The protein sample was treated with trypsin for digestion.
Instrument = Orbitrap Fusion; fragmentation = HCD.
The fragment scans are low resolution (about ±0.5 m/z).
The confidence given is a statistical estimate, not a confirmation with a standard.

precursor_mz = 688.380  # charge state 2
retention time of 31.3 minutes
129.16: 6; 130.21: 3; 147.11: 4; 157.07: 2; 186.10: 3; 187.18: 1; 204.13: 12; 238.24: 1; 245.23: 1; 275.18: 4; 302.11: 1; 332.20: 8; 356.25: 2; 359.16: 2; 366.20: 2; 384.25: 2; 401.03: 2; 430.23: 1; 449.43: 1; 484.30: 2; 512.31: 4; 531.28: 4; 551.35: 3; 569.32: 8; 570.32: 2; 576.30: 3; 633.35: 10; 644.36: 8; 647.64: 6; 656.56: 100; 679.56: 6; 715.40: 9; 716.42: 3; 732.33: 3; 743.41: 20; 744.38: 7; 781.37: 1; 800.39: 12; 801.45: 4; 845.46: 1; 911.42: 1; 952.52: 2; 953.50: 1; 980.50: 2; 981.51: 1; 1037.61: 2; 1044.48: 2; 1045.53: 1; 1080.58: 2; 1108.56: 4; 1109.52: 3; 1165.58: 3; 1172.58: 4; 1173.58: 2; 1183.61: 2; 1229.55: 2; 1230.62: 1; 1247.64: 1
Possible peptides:
1. RNIFLVGPM[Oxidation]GAGK: near certain
Modified residues: oxidation on M9
Explained intensity: 43%
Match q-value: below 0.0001
Observed mass: 1374.745 Da
Order not fixed by the main ion series: R1-I3, P8-M9
Peak labels: 743.41: b6+; 204.13: y2+; 800.39: b7+; 633.35: y7+; 715.40: a6+ or y8-NH3+; 644.36: b5+; 332.20: y4+; 744.38: b6+ iso1; 679.56: prec-H2O++; 147.11: y1+; 1172.58: b11+; 801.45: b7+ iso1; 531.28: b4+; 275.18: y3+; 186.10: y2-H2O+; 732.33: y8+; 576.30: y6+; 551.35: b10++; 1044.48: b9+; 1229.55: b12+; 1173.58: b11+ iso1; 356.25: a3+; 384.25: b3+; 1230.62: b12+ iso1; 1045.53: b9+ iso1